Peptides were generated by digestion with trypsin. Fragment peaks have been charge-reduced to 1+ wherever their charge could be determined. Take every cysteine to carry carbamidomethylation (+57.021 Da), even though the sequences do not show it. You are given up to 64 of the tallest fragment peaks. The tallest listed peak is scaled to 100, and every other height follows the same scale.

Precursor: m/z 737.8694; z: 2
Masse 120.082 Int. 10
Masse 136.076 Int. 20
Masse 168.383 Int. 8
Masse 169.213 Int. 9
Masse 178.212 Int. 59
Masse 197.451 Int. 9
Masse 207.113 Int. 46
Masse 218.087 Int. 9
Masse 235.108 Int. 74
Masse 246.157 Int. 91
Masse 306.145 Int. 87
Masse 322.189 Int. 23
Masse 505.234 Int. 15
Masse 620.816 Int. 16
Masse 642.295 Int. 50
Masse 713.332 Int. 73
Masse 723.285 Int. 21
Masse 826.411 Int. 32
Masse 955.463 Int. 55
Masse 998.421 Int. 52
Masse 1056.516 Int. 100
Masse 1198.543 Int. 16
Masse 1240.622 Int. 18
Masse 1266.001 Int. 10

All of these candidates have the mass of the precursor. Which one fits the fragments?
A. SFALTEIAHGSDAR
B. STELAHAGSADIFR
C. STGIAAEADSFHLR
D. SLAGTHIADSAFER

Candidate A. b and y ions matched: 11 for A, 1 for B, 0 for C and 0 for D.

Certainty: high, 99%
Peaks accounted for: {"246.157": "y2", "505.234": "y5", "642.295": "y6", "713.332": "y7", "826.411": "y8", "955.463": "y9", "1056.516": "y10", "1240.622": "y12", "620.816": "y12++", "235.108": "b2", "306.145": "b3", "207.113": "a2", "322.189": "int. IAH", "120.082": "Imm-F"}